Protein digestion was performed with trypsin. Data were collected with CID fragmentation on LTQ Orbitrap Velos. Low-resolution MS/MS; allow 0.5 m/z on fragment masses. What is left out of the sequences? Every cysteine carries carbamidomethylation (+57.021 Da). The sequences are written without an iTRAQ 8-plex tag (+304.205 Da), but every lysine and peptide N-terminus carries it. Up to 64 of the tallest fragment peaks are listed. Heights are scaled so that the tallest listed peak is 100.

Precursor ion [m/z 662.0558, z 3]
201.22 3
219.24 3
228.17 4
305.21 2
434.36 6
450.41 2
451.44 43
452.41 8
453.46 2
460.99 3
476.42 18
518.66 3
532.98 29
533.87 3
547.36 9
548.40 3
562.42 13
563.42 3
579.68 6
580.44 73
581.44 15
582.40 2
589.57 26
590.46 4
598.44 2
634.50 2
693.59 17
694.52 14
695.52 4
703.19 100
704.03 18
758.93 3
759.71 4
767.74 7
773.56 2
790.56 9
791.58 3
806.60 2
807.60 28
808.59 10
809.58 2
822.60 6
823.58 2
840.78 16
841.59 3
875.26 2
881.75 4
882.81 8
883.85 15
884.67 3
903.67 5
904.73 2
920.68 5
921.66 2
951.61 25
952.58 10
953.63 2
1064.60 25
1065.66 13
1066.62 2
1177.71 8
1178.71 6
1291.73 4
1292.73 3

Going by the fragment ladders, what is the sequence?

The 3+ precursor ion, m/z 662.0558, has neutral mass 1983.146 Da.

y-ion series, C-terminus onward, starting at 19.018 (water plus a proton):
y1 451.44: +432.42 = K(+304.21)
y2 580.44: +129.00 = E
y3 693.59: +113.15 = L/I
y4 807.60: +114.01 = N
y5 920.68: +113.08 = L/I
What remains between the final y ion and the whole peptide (MH+)? 1063.47 = a gap, not read here

b series, read from the N-terminus, beginning at a proton (1.007):
b2 547.36: +546.35 = a gap (could be E + L/I, or N + Q, after taking off the terminal +304.21, in either order)
b4 822.60: +275.24 = a gap (could be C(+57.02) + D, or F + Q, or M(+15.99) + Q, in either order)
b5 951.61: +129.01 = E
b6 1064.60: +112.99 = L/I
b7 1177.71: +113.11 = L/I
b8 1291.73: +114.02 = N
Gap between the last b ion and the whole peptide (MH+, less water): 674.41 = a gap, not read here

Reading, N- to C-terminus: [546.35][275.24]ELLNLEK (unresolved stretches are given as masses). I and L are not distinguished.

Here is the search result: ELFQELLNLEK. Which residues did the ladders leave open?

546.35: [+304.2054]-EL, 546.332 by calculation
275.24: FQ, 275.127 by calculation
Whole peptide: calculated 1983.150 Da, measured 1983.146.

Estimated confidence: secure
What each peak is: [(703.19, "b9^2+"), (580.44, "y2"), (451.44, "y1"), (532.98, "b6^2+"), (807.60, "y4"), (589.57, "b7^2+"), (951.61, "b5"), (1064.60, "b6"), (476.42, "b5^2+"), (693.59, "y3"), (581.44, "y2 isotope"), (562.42, "y2-18"), (1065.66, "b6 isotope"), (952.58, "b5 isotope"), (808.59, "y4 isotope"), (790.56, "y4-17"), (547.36, "b2"), (452.41, "y1 isotope"), (1177.71, "b7"), (1178.71, "b7 isotope"), (822.60, "b4"), (920.68, "y5"), (903.67, "y5-17"), (1291.73, "b8"), (791.58, "y4-17 isotope"), (548.40, "b2 isotope"), (460.99, "y5^2+"), (1292.73, "b8 isotope"), (904.73, "y5-17 isotope"), (823.58, "b4 isotope"), (921.66, "y5 isotope")]